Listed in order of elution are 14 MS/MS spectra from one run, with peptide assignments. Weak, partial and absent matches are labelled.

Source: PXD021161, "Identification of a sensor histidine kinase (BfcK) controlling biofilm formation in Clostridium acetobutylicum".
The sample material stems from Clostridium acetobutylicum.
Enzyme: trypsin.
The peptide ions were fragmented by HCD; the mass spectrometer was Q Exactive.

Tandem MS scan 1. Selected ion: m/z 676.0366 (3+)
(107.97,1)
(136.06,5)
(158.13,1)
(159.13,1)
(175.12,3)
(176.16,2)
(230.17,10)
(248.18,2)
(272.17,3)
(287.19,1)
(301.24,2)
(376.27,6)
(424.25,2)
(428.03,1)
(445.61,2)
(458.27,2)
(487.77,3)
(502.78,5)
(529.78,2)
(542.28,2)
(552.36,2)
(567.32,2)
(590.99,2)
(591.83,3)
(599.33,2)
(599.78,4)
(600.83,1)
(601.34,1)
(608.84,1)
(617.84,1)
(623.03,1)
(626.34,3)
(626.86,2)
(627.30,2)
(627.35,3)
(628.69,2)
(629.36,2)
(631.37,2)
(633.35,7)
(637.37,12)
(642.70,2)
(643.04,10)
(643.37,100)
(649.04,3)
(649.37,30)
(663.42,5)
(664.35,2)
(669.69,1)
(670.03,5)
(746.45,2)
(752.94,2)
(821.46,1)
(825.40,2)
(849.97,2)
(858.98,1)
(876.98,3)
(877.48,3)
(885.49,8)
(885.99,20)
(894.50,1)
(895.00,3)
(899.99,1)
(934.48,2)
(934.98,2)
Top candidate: [TMT6plex]-GHGNTEK[TMT6plex]T[Phospho]TSVK[TMT6plex]
Posterior probability: 98%
Species: Clostridium acetobutylicum; Precursor neutral mass: 2025.088 Da
Interpreted peaks: precursor-H3PO4+++ at 643.37; tag ion at 230.17; b8-H3PO4++ at 633.35; y1 at 376.27; y4 at 663.42; precursor-H2O+++ at 670.03; b7++ at 591.83; y6-H3PO4++ at 552.36; y5-H3PO4 at 746.45; y10-H3PO4++ at 752.94; b2 at 424.25; b6 at 825.40; b1 at 287.19; y11-H3PO4++ at 821.46; y6++ at 601.34

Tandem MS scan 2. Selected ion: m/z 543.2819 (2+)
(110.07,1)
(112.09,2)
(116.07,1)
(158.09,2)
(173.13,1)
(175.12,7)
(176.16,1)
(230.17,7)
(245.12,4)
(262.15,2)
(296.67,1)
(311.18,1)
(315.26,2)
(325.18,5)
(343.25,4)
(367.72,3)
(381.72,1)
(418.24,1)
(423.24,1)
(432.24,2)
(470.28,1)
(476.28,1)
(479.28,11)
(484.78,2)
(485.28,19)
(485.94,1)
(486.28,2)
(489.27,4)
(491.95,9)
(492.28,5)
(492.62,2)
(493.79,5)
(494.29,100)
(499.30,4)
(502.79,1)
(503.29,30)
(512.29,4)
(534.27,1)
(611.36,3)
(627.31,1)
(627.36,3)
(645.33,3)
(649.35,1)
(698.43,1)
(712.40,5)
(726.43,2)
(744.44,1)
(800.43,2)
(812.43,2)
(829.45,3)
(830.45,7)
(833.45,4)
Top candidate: [TMT6plex]-LSS[Phospho]AGVSR
Posterior probability: 50%
Other contenders: [TMT6plex]-LS[Phospho]SAGVSR (prob. 45%)
Species: Clostridium acetobutylicum; Precursor neutral mass: 1084.549 Da
Interpreted peaks for the leading candidate: precursor-H3PO4++ at 494.29; y1 at 175.12; tag ion at 230.17; y5 at 489.27; y2-NH3 at 245.12; b3-H3PO4 at 499.30; b1 at 343.25; y7-H3PO4 at 645.33; b5-H3PO4 at 627.36; a1 at 315.26; y1-NH3 at 158.09; y2 at 262.15; b6-H3PO4 at 726.43; imm R-NH3 at 112.09; precursor-H2O++ at 534.27; y4 at 418.24

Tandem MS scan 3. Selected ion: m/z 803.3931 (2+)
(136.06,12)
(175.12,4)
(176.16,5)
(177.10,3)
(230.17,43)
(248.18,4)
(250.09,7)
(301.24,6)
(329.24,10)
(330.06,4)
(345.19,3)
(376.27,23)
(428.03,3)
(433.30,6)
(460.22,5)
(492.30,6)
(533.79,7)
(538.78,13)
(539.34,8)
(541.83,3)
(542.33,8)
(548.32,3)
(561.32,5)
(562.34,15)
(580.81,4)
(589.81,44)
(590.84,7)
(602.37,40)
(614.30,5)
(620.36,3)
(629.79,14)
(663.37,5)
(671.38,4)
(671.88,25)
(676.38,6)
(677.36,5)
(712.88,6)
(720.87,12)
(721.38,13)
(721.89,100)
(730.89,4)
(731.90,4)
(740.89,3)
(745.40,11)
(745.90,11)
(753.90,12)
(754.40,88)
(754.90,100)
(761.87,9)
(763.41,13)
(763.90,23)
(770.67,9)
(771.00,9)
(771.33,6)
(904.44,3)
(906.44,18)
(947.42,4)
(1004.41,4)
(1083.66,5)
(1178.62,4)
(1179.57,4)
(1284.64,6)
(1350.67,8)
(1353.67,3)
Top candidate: [TMT6plex]-VYS[Phospho]TEDPEK[TMT6plex]
Posterior probability: 90%
Other contenders: [TMT6plex]-VYST[Phospho]EDPEK[TMT6plex] (prob. 10%)
Species: Clostridium acetobutylicum; Precursor neutral mass: 1604.772 Da
Interpreted peaks for the leading candidate: precursor-H3PO4++ iso1 at 754.90; precursor-H3PO4++ at 754.40; tag ion at 230.17; y3 at 602.37; y1 at 376.27; b6-H3PO4 at 906.44; b1 at 329.24; a1 at 301.24; b2 at 492.30; b3-H3PO4 at 561.32; b6 at 1004.41; y8-H3PO4 at 1179.57

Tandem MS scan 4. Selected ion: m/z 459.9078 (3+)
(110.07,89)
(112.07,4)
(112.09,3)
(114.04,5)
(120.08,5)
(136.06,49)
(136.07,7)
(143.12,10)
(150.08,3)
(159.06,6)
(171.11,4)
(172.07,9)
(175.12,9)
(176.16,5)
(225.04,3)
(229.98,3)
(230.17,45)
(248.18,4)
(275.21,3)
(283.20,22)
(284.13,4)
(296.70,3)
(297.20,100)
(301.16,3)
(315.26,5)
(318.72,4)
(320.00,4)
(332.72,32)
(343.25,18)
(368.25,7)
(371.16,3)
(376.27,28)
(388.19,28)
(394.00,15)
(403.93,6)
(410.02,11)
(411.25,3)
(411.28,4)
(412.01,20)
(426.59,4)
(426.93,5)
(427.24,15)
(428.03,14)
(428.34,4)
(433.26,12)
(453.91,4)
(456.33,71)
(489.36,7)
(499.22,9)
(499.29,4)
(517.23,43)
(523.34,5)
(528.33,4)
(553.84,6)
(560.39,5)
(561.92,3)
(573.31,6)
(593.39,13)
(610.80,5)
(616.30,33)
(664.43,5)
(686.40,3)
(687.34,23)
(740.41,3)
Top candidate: [TMT6plex]-ILHAVESGS[Phospho]R
Posterior probability: 60%
Other contenders: [TMT6plex]-ILHAVES[Phospho]GSR (prob. 35%)
Species: Clostridium acetobutylicum; Precursor neutral mass: 1376.702 Da
Interpreted peaks for the leading candidate: b3++ at 297.20; imm H at 110.07; b2 at 456.33; tag ion at 230.17; y5-H3PO4 at 517.23; y6-H3PO4 at 616.30; b4++ at 332.72; y4-H3PO4 at 388.19; y7-H3PO4 at 687.34; b1 at 343.25; precursor-H3PO4+++ at 427.24; b3 at 593.39; AV-CO internal at 143.12; y1 at 175.12; a1 at 315.26; b4 at 664.43; AV internal at 171.11; a2 at 428.34; y3-H3PO4 at 301.16; imm R-NH3 at 112.09

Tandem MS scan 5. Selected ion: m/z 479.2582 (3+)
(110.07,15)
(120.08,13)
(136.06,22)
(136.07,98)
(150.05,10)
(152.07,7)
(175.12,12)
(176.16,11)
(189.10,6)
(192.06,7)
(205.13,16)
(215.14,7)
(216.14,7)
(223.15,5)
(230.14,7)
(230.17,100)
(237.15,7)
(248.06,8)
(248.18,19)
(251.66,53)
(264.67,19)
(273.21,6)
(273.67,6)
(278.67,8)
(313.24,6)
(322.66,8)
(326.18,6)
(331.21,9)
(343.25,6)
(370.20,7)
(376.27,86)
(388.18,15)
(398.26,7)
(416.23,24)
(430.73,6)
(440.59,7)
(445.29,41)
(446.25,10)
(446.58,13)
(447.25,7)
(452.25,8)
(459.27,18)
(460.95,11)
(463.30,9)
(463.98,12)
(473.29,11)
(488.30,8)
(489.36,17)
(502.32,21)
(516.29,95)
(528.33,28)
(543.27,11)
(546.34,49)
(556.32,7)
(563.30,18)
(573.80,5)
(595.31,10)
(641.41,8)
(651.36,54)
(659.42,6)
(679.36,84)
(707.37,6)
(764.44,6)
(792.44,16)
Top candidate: [TMT6plex]-TQGYLTS[Phospho]K[TMT6plex]
Posterior probability: 99%
Species: Clostridium acetobutylicum; Precursor neutral mass: 1434.753 Da
Interpreted peaks: tag ion at 230.17; imm Y at 136.07; b3 at 516.29; y1 at 376.27; b4 at 679.36; a4 at 651.36; y3-H3PO4 at 546.34; y2-H3PO4 at 445.29; b2 at 459.27; b5 at 792.44; y2 at 543.27; b1 at 331.21; a3 at 488.30; y3++ at 322.66; LT internal at 215.14; y4-H2O++ at 370.20; y4-H3PO4 at 659.42; y3-H3PO4++ at 273.67; a5 at 764.44; y2-H3PO4++ at 223.15

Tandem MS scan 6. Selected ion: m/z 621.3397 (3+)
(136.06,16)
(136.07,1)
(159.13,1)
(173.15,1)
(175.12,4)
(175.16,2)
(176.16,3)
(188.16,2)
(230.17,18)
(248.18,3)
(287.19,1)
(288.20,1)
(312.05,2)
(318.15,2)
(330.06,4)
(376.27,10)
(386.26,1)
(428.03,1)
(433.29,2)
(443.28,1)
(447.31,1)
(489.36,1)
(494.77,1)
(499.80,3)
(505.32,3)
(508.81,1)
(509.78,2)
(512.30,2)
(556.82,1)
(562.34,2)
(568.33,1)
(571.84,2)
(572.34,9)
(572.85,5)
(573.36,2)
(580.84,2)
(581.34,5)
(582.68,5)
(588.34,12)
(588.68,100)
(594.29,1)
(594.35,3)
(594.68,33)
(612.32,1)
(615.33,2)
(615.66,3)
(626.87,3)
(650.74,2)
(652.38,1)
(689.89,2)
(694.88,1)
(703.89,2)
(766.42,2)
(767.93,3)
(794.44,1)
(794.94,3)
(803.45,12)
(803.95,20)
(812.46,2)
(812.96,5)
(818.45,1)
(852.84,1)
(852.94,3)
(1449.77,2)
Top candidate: [TMT6plex]-GVGS[Phospho]K[TMT6plex]ENFEK[TMT6plex]
Posterior probability: 99%
Species: Clostridium acetobutylicum; Precursor neutral mass: 1860.997 Da
Interpreted peaks: precursor-H3PO4+++ at 588.68; tag ion at 230.17; y1 at 376.27; precursor-NH3+++ at 615.66; y6++ at 626.87; y2 at 505.32; b6-H3PO4++ at 499.80; b4-H3PO4 at 512.30; y8-H3PO4++ at 689.89; y4 at 766.42; precursor-H2O+++ at 615.33; y3 at 652.38; b9-H3PO4++ at 694.88; b1 at 287.19; b7-H3PO4++ at 556.82; b2 at 386.26; b3 at 443.28

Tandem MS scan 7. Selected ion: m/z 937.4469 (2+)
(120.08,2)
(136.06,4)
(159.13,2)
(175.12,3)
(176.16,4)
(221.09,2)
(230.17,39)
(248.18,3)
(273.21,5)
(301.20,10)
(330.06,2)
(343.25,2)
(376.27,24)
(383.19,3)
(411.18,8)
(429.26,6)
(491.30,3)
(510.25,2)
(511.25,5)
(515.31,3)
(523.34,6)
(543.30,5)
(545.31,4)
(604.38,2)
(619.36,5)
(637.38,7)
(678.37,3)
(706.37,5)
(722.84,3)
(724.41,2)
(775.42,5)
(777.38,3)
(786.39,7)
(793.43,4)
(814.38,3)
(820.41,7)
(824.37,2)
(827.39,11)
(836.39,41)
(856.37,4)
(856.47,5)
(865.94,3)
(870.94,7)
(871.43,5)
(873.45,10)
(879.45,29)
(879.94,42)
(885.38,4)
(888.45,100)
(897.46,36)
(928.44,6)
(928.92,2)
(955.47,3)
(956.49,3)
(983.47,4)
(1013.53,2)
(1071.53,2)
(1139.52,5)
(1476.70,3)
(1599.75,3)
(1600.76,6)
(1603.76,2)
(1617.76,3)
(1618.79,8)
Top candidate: [TMT6plex]-AQNYNYS[Phospho]SNFK[TMT6plex]
Posterior probability: 95%
Other contenders: [TMT6plex]-AQNYNYSS[Phospho]NFK[TMT6plex] (prob. 5%)
Species: Clostridium acetobutylicum; Precursor neutral mass: 1872.879 Da
Interpreted peaks for the leading candidate: precursor-H3PO4++ at 888.45; tag ion at 230.17; y1 at 376.27; b1 at 301.20; y3 at 637.38; b5 at 820.41; b2 at 429.26; y2 at 523.34; precursor-H2O++ at 928.44; a1 at 273.21; b4 at 706.37; b3 at 543.30; b8-H3PO4 at 1139.52; b6 at 983.47; y5-H3PO4 at 793.43; a4 at 678.37; y6-H3PO4 at 956.49; a3 at 515.31; a6 at 955.47; imm F at 120.08; precursor-NH3++ at 928.92; y4 at 724.41

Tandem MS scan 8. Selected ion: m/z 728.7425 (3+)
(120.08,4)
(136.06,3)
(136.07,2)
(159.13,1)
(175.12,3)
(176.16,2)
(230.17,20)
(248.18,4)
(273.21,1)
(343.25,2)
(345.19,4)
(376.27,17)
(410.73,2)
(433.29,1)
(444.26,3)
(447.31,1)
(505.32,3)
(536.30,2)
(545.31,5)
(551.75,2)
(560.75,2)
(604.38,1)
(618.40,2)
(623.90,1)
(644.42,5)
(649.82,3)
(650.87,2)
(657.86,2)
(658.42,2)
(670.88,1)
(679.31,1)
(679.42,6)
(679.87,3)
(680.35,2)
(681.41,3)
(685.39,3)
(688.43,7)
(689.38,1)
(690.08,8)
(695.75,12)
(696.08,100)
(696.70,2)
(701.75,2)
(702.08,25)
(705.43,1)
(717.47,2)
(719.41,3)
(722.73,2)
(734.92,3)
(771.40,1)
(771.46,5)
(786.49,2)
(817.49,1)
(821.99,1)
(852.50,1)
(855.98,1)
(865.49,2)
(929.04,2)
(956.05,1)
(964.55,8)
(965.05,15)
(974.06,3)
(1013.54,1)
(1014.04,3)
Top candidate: [TMT6plex]-DVTPEATK[TMT6plex]S[Phospho]VIEK[TMT6plex]
Posterior probability: 95%
Other contenders: [TMT6plex]-DVTPEAT[Phospho]K[TMT6plex]SVIEK[TMT6plex] (prob. 5%)
Species: Clostridium acetobutylicum; Precursor neutral mass: 2183.206 Da
Interpreted peaks for the leading candidate: precursor-H3PO4+++ at 696.08; tag ion at 230.17; y1 at 376.27; y10-H3PO4++ at 771.46; b3 at 545.31; b1 at 345.19; b9-H3PO4++ at 685.39; y2 at 505.32; b10-H3PO4++ at 734.92; b2 at 444.26; y5-H3PO4 at 786.49; b8++ at 650.87; precursor-H2O+++ at 722.73; y8-H3PO4++ at 658.42; y4 at 717.47; y3 at 618.40; y11-H3PO4++ at 821.99; b12-H3PO4++ at 855.98; b5 at 771.40

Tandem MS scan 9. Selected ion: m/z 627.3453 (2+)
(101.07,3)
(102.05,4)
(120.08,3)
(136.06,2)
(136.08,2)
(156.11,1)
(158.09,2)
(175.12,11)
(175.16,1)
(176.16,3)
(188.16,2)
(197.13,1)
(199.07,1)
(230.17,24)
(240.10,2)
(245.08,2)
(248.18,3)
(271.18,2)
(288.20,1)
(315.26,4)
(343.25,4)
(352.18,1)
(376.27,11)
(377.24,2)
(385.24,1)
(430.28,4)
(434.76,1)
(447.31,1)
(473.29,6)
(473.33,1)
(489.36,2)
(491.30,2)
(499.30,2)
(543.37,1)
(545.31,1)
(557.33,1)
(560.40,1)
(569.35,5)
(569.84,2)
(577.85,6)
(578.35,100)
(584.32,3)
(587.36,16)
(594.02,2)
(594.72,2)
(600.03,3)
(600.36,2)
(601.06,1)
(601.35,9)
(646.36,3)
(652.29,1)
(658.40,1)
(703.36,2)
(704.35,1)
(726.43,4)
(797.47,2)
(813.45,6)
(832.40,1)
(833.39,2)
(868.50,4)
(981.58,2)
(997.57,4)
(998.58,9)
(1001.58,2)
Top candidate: [TMT6plex]-ISINS[Phospho]AAIR
Posterior probability: 98%
Species: Clostridium acetobutylicum; Precursor neutral mass: 1252.676 Da
Interpreted peaks: precursor-H3PO4++ at 578.35; tag ion at 230.17; y1 at 175.12; y8-H3PO4 at 813.45; b1 at 343.25; b2 at 430.28; b7-H3PO4 at 868.50; a1 at 315.26; b5-H3PO4 at 726.43; y2-NH3 at 271.18; y1-NH3 at 158.09; y5-H3PO4 at 499.30; b8-H3PO4 at 981.58; b6-H3PO4 at 797.47; y2 at 288.20; b3 at 543.37

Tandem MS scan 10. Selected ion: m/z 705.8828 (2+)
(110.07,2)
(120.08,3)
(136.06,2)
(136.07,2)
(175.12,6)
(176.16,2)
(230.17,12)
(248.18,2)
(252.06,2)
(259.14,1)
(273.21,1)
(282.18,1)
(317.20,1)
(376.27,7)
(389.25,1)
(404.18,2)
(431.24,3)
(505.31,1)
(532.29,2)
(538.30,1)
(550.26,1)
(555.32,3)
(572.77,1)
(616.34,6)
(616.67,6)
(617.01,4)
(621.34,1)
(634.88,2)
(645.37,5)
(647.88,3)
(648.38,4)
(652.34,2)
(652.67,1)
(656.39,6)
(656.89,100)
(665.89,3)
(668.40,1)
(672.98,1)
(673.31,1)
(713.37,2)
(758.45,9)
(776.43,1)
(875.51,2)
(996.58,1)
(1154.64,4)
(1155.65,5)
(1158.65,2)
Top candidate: [TMT6plex]-SNTILPS[Phospho]ITR
Posterior probability: 99%
Species: Clostridium acetobutylicum; Precursor neutral mass: 1409.751 Da
Interpreted peaks: precursor-H3PO4++ at 656.89; tag ion at 230.17; b5 at 758.45; y1 at 175.12; b4 at 645.37; y5-H3PO4 at 555.32; b2 at 431.24; b3 at 532.29; y3 at 389.25; b1 at 317.20; y6-H3PO4 at 668.40; y2-NH3 at 259.14; y9-H3PO4 at 996.58

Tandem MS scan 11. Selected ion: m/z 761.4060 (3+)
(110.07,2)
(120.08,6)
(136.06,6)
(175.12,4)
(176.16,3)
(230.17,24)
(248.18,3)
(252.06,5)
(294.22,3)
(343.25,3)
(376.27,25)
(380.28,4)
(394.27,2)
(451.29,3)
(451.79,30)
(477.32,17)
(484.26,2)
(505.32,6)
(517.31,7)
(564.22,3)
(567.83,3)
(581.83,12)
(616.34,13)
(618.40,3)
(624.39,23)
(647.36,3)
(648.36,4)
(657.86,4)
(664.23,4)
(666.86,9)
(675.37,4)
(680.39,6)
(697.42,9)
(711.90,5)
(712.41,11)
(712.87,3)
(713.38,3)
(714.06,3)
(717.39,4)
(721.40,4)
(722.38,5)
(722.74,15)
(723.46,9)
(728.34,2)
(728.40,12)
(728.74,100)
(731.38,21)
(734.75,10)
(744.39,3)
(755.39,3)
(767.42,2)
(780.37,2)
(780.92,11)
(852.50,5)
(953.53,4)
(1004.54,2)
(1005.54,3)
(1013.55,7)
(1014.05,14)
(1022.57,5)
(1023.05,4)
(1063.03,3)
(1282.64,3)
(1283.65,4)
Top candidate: [TMT6plex]-K[TMT6plex]TVDMES[Phospho]TEVFTK[TMT6plex]
Posterior probability: 95%
Species: Bos taurus; Precursor neutral mass: 2281.196 Da
Interpreted peaks: precursor-H3PO4+++ at 728.74; b4++ at 451.79; y1 at 376.27; tag ion at 230.17; y3 at 624.39; b9-H3PO4++ at 731.38; y2 at 477.32; b7-H3PO4++ at 616.34; b6++ at 581.83; b10-H3PO4++ at 780.92; y4 at 723.46; b8-H3PO4++ at 666.86; b5++ at 517.31; imm F at 120.08; y7-H3PO4 at 1022.57; y5 at 852.50; y9-H3PO4 iso1 at 1283.65; precursor-H2O+++ at 755.39; b1++ at 294.22; y9-H3PO4 at 1282.64; b3++ at 394.27; b9++ at 780.37

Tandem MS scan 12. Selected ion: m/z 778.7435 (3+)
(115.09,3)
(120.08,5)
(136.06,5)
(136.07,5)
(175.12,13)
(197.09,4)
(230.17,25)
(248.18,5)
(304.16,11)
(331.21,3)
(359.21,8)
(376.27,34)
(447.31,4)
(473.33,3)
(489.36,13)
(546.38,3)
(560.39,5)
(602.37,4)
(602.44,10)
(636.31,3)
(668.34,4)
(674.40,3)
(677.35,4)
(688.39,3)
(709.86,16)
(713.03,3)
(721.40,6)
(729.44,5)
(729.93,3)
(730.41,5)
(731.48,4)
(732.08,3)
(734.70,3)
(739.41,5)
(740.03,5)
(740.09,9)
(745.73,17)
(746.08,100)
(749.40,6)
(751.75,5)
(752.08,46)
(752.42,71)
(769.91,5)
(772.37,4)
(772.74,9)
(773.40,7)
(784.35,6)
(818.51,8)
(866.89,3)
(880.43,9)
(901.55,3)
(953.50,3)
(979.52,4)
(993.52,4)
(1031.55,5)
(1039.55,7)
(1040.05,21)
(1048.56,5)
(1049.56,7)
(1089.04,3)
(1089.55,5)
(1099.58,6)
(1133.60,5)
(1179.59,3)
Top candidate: [TMT6plex]-EYNLMIGERT[Phospho]SEIIK[TMT6plex]
Posterior probability: 98%
Species: Clostridium acetobutylicum; Precursor neutral mass: 2333.209 Da
Interpreted peaks: precursor-H3PO4+++ at 746.08; y1 at 376.27; tag ion at 230.17; b10-H3PO4++ at 709.86; y2 at 489.36; y3 at 602.44; b5 at 880.43; y5 at 818.51; b1 at 359.21; b4 at 749.40; a4 at 721.40; imm Y at 136.07; y4 at 731.48; b6 at 993.52; b9++ at 668.34; b12++ at 866.89; y6-H3PO4 at 901.55; a1 at 331.21; b3 at 636.31; b8 at 1179.59

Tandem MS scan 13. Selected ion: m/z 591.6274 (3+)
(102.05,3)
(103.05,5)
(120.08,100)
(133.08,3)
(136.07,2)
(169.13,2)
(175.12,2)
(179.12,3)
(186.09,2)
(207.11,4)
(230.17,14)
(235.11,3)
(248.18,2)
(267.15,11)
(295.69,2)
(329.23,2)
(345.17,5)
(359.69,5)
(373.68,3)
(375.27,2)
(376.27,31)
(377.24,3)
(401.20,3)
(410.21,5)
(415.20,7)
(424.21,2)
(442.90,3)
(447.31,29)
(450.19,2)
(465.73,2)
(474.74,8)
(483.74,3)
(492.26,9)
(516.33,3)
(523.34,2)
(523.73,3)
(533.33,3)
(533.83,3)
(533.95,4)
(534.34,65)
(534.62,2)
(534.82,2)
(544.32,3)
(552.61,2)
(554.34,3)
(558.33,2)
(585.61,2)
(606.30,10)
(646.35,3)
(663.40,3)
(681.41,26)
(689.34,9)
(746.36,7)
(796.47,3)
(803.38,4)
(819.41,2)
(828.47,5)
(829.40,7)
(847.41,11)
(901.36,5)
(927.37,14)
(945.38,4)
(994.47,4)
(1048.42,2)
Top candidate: [TMT6plex]-FDNT[Phospho]GTFFSAK[TMT6plex]
Posterior probability: 99%
Species: Clostridium acetobutylicum; Precursor neutral mass: 1771.860 Da
Interpreted peaks: imm F at 120.08; y3 at 534.34; y1 at 376.27; y2 at 447.31; y4 at 681.41; tag ion at 230.17; b6-H2O at 927.37; b6-H3PO4 at 847.41; b3 at 606.30; b4-H3PO4 at 689.34; b2 at 492.26; b5-H3PO4 at 746.36; y5 at 828.47; b7-H3PO4 at 994.47; FS-CO internal at 207.11; b6 at 945.38; b1 at 377.24; y3-H2O at 516.33; y4-H2O at 663.40; FS internal at 235.11; precursor-H2O+++ at 585.61

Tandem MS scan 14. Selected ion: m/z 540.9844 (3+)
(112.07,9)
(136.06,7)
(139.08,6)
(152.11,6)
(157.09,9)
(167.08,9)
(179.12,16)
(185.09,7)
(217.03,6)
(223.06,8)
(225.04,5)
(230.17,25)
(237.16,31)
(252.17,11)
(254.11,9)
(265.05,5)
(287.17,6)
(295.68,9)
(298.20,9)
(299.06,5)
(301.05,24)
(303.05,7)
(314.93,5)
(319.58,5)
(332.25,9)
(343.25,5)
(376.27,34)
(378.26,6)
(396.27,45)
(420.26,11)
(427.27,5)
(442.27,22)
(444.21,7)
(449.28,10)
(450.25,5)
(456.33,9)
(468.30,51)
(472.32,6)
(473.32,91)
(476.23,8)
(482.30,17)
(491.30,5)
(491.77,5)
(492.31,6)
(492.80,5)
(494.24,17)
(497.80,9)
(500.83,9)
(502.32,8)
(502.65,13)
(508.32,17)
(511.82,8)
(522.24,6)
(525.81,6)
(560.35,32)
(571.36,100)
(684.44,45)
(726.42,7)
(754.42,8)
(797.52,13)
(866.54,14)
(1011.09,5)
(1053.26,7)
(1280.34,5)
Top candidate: [TMT6plex]-LIDIIS[Phospho]PSPK[TMT6plex]
Posterior probability: 98%
Species: Clostridium acetobutylicum; Precursor neutral mass: 1619.931 Da
Interpreted peaks: b3 at 571.36; y2 at 473.32; b4 at 684.44; y1 at 376.27; y3 at 560.35; y2++ at 237.16; tag ion at 230.17; precursor-H3PO4+++ at 508.32; b6-H3PO4 at 866.54; b5 at 797.52; y6-H3PO4++ at 420.26; PS-H2O internal at 167.08; PS-CO internal at 157.09; b2 at 456.33; y5-H3PO4 at 726.42; PS internal at 185.09; b1 at 343.25; S[Phospho]P internal at 265.05